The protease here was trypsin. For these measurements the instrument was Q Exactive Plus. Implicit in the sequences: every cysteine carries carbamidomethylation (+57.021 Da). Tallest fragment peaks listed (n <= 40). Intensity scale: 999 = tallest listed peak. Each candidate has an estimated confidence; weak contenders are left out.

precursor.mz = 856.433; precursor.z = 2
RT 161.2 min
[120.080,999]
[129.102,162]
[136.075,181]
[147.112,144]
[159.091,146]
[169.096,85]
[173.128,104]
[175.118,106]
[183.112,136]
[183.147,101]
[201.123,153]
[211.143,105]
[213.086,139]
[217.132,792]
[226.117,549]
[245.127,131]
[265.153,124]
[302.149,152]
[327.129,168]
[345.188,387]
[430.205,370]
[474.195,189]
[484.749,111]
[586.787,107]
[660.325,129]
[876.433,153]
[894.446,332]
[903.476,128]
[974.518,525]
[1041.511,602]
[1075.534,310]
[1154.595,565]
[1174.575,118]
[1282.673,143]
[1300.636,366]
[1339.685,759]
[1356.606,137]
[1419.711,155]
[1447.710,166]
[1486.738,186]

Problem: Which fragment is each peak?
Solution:
265.15 y2 +VF
894.45 y7
1041.51 y8 +F
1154.60 y9 +L
1339.69 y11 +GQ
1486.74 y12 +F
226.12 b3 +AGP
430.21 b5 +FG
974.52 b9
1300.64 b12 +PDN
1447.71 b13 +F
876.43 y7-H2O
1419.71 a13
213.09 PD internal
217.13 PF-CO internal
245.13 PF internal
302.15 GPF internal
327.13 PDN internal
474.20 PDNF internal
120.08 Imm-F

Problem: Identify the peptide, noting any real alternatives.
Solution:
  AGPFGQLFRPDNFVF (prob. 99%)

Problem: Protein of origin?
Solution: Tubulin beta chain (PBANKA_1206900, A0A509ATN3), residues 78 to 92.